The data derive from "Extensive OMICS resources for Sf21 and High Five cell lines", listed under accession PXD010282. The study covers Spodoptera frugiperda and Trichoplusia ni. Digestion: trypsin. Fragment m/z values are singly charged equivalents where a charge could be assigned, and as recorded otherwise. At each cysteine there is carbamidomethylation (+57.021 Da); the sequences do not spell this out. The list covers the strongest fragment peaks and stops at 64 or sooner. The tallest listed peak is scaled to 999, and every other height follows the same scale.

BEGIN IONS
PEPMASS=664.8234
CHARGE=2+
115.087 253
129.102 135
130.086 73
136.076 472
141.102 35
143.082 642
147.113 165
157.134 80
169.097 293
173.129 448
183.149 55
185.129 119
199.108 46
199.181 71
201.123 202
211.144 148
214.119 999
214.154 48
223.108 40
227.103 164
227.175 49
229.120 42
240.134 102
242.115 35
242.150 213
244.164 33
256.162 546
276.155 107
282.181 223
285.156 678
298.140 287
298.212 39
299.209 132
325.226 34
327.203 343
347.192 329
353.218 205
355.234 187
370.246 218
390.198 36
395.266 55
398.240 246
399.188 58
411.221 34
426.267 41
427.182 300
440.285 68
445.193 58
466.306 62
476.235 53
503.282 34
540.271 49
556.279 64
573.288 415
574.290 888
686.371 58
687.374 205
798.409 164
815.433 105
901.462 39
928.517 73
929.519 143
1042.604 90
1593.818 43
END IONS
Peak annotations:
| m/z | ion |
|---|---|
| 136.076 | imm(Y) |
| 173.129 | a2 |
| 201.123 | b2 |
| 147.113 | y1 |
| 129.102 | y1-H2O |
| 130.086 | y1-NH3 |
| 901.462 | y8-CH4SO |
| 390.198 | y3 |
| 503.282 | y4 |
Top hit: SLYSDLM(ox)IQDK
ID confidence: medium
Not ruled out: EVSTFFDNLEK, very low